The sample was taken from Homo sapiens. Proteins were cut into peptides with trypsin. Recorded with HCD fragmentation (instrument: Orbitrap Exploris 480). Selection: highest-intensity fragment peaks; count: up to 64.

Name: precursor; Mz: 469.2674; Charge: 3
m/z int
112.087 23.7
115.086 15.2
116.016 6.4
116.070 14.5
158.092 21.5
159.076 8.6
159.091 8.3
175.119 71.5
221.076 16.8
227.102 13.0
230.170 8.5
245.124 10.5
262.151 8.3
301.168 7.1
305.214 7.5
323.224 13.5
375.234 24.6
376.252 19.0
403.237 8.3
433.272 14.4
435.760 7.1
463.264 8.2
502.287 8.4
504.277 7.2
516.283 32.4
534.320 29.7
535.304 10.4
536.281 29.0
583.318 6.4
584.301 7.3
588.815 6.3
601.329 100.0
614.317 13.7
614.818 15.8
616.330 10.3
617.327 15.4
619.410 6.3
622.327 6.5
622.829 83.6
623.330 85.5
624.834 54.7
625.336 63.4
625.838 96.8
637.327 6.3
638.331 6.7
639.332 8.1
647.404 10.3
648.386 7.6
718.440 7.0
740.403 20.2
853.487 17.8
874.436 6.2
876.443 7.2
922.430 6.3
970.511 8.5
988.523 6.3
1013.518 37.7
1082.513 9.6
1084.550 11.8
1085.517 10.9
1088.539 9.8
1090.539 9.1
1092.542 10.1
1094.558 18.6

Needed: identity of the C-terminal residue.
That is arginine (R).

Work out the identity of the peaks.
175.119 [y1 +R]; 262.151 [y2 +S]; 375.234 [y3 +I]; 504.277 [y4 +E]; 601.329 [y5 +P]; 301.168 [y5^2+]; 435.760 [y7^2+ +IR]; 376.252 [b1 +(tmtpro)-A]; 536.281 [b2 +C(cam)]; 403.237 [b4^2+ +IR]; 516.283 [b6^2+ +PE]; 158.092 [y1-NH3]; 245.124 [y2-NH3]; 583.318 [y5-H2O]; 584.301 [y5-NH3]; 740.403 [y6-NH3]; 853.487 [y7-NH3]; 1013.518 [y8-NH3]; 463.264 [prec-H2O^3+]; 112.087 [Imm-R-NH3]; 305.214 [whole tag]

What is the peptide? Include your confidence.
(tmtpro)-AC(cam)IRPEISR
P(correct): 0.99

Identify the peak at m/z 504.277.
The peak at m/z 504.277 is the ion y4, which here means the last 4 residues (EISR), charge 1+.

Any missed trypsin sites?
Missed sites: 0.

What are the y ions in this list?
y1, y2, y3, y4, y5 and y7.

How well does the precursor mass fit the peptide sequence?
By calculation the m/z is 469.2683, which means an error of -2.0 ppm.